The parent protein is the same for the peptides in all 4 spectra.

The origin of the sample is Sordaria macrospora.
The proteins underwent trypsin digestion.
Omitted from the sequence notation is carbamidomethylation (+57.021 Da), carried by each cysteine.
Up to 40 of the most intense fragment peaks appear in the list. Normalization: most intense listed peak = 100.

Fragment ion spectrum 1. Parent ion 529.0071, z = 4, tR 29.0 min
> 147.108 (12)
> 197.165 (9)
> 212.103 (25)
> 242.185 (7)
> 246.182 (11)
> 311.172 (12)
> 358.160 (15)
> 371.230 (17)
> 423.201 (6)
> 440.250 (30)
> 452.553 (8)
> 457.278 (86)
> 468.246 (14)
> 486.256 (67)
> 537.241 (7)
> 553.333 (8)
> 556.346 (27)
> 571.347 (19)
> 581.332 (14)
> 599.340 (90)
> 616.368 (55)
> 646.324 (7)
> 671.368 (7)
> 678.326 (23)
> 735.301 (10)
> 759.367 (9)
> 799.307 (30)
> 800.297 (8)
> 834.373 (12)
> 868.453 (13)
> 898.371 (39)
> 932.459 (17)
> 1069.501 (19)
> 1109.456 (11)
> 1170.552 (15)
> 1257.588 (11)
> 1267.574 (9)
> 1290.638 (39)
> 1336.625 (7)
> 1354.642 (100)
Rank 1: KLEDLCPSTHNM[Oxidation]DVPNVK
How sure: 0.99
Ion assignments: {"y(2)": 246.18, "y(4)": 457.28, "y(5)": 556.35, "y(6)": 671.37, "y(8)": 932.46, "y(9)": 1069.50, "y(10)": 1170.55, "y(11)": 1257.59, "y(12)": 1354.64, "b(2)": 242.19, "b(3)": 371.23, "b(4)": 486.26, "b(5)": 599.34, "b(6)": 759.37, "y(4)-NH3": 440.25, "y(8)-CH4SO": 868.45, "y(12)-CH4SO": 1290.64, "y(12)-H2O": 1336.63, "b(4)-H2O": 468.25, "b(5)-H2O": 581.33, "a(5)": 571.35, "int(PN)": 212.10, "int(VPN)": 311.17, "int(LED)": 358.16, "int(PSTH)": 423.20, "int(PSTHN)": 537.24}

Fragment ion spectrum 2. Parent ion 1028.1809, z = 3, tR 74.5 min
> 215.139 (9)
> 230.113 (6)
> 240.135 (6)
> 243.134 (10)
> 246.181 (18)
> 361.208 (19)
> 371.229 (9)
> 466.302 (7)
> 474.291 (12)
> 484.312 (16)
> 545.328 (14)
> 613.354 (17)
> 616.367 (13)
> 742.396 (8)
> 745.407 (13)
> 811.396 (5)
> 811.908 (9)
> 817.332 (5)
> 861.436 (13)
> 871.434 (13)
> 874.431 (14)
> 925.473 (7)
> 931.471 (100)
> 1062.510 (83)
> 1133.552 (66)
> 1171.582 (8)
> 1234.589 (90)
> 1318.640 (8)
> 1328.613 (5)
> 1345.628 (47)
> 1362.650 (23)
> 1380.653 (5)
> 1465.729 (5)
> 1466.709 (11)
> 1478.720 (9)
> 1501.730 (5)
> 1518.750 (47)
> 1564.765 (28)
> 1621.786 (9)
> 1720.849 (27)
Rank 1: IEKLEEEGKDFFVGVQTAMGEEAAIDVK
How sure: 0.99
Ion assignments: {"y(2)": 246.18, "y(3)": 361.21, "y(4)": 474.29, "y(5)": 545.33, "y(6)": 616.37, "y(7)": 745.41, "y(9)": 931.47, "y(10)": 1062.51, "y(11)": 1133.55, "y(12)": 1234.59, "y(13)": 1362.65, "y(15)": 1518.75, "b(2)": 243.13, "b(3)": 371.23, "b(4)": 484.31, "b(5)": 613.35, "b(6)": 742.40, "b(7)": 871.43, "b(10)": 1171.58, "b(11)": 1318.64, "b(12)": 1465.73, "b(13)": 1564.77, "b(14)": 1621.79, "b(14)++": 811.40, "b(15)": 1720.85, "y(13)-NH3": 1345.63, "y(15)-NH3": 1501.73, "y(17)-NH3++": 874.43, "b(4)-H2O": 466.30, "a(2)": 215.14, "int(QT)": 230.11}

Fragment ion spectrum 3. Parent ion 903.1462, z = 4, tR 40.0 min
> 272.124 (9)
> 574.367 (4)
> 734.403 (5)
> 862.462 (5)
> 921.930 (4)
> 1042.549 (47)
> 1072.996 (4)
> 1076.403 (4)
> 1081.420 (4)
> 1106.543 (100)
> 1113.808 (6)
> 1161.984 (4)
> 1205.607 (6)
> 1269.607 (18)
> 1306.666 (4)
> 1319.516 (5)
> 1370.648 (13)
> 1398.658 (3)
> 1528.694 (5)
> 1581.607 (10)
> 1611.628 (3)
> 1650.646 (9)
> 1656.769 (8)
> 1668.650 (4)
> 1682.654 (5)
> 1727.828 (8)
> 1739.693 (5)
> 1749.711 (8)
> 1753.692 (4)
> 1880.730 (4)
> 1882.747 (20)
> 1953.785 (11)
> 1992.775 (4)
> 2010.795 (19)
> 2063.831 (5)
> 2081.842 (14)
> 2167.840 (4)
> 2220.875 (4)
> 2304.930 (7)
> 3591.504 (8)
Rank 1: [Acetyl]-SAANDDAQHEHTFDSVDAGASATYPM[Oxidation]QCSALRK
How sure: 0.99
Ion assignments: {"y(5)": 574.37, "y(6)": 734.40, "y(7)": 862.46, "y(9)": 1106.54, "y(10)": 1269.61, "y(11)": 1370.65, "y(13)": 1528.69, "y(15)": 1656.77, "y(16)": 1727.83, "y(17)++": 921.93, "b(3)": 272.12, "b(10)": 1081.42, "b(12)": 1319.52, "b(14)": 1581.61, "b(15)": 1668.65, "b(17)": 1882.75, "b(18)": 1953.79, "b(19)": 2010.80, "b(20)": 2081.84, "y(9)-CH4SO": 1042.55, "y(10)-CH4SO": 1205.61, "b(15)-H2O": 1650.65, "b(16)-H2O": 1749.71, "b(19)-H2O": 1992.78, "b(20)-H2O": 2063.83, "b(23)-H2O++": 1161.98}

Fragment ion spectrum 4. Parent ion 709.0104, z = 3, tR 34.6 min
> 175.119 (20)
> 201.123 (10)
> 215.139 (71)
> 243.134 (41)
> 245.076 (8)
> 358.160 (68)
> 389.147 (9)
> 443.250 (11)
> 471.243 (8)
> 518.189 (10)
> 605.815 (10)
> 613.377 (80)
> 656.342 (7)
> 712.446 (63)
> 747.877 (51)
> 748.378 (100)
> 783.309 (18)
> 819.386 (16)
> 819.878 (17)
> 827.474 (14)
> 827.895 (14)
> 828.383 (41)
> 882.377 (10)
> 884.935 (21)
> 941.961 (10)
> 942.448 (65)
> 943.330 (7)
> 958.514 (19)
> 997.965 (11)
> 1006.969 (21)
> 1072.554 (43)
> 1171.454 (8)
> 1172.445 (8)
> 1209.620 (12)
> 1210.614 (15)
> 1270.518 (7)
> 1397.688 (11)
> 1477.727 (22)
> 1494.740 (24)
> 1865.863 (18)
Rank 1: LEDLCPSTHNMDVPNVKR
How sure: 0.99
Ion assignments: {"y(1)": 175.12, "y(5)": 613.38, "y(6)": 712.45, "y(7)": 827.47, "y(8)": 958.51, "y(9)": 1072.55, "y(10)": 1209.62, "y(12)": 1397.69, "y(13)": 1494.74, "y(13)++": 747.88, "y(14)++": 827.90, "b(2)": 243.13, "b(3)": 358.16, "b(4)": 471.24, "y(13)-NH3": 1477.73, "y(14)-NH3++": 819.39, "y(16)-NH3": 1865.86, "y(17)-NH3++": 997.97, "a(2)": 215.14, "a(4)": 443.25, "int(ED)": 245.08, "int(DLC)": 389.15, "int(EDLC)": 518.19, "y(10) isotope": 1210.61}

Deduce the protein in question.
Eukaryotic translation initiation factor 5A (SMACR_01714, A0A8S9A1U8).

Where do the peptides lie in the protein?
SAANDDAQHEHTFDSVDAGASATYPMQCSALRK (2-34), KLEDLCPSTHNMDVPNVK (75-92), LEDLCPSTHNMDVPNVKR (76-93), IEKLEEEGKDFFVGVQTAMGEEAAIDVK (130-157).

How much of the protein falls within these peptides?
Residue count: 80 covered of 163 total (49%).